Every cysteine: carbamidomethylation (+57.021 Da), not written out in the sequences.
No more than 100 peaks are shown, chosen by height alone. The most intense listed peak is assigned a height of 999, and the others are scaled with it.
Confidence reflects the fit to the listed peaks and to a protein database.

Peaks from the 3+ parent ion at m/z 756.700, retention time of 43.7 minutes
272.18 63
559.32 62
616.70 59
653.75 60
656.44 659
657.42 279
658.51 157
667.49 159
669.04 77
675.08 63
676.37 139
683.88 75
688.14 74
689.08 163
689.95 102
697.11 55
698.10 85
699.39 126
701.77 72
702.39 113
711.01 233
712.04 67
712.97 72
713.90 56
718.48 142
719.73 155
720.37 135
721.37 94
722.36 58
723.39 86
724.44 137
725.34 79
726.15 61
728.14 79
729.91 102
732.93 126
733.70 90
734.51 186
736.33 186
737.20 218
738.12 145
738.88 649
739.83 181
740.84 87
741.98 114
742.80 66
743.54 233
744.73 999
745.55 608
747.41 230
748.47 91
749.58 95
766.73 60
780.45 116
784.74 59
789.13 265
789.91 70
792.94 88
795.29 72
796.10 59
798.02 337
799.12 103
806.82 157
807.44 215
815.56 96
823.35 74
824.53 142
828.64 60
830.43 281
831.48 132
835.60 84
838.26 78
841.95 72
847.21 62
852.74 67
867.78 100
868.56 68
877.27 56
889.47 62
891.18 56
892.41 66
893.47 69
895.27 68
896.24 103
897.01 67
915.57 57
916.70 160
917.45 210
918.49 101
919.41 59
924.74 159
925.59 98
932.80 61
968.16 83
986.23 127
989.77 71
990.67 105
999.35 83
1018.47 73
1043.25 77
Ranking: {"PSLWDRFSSSSTSSSPSSLPR": 0.99}
Modifications: none
Elemental formula: C97H150N28O35
Theoretical neutral mass: 2267.0818 Da
Matched intensity: 23%
Cleavages seen: 10 of 20
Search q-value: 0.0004
Protein's organism: Homo sapiens
Neutral mass: 2267.078 Da
Interpreted peaks: 272.18 -> y2+, 559.32 -> y5+, 656.44 -> y6+, 657.42 -> y6+ 13C, 676.37 -> b12++, 683.88 -> y14++, 743.54 -> y7+, 798.02 -> b15-H2O++, 806.82 -> b15++, 830.43 -> y8+, 831.48 -> y8+ 13C, 835.60 -> y16++, 917.45 -> y9+, 918.49 -> y9+ 13C, 986.23 -> y18++, 999.35 -> b19++, 1018.47 -> y10+

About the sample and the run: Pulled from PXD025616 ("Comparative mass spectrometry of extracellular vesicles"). Species listed for the study: Homo sapiens and Mus musculus. ITGAV immunoprecipitation with biotinylated antibody and streptavidin magnetic beads; SDS-PAGE in-gel trypsin digestion; nanoLC C18 120 min gradient; Orbitrap Fusion positive-mode DDA, FT MS1 and ion-trap CID MS2. Proteins were proteolysed with trypsin. Fragmentation: CID; instrument: Orbitrap Fusion Lumos. Fragment masses are of low resolution, good to about 0.5 m/z.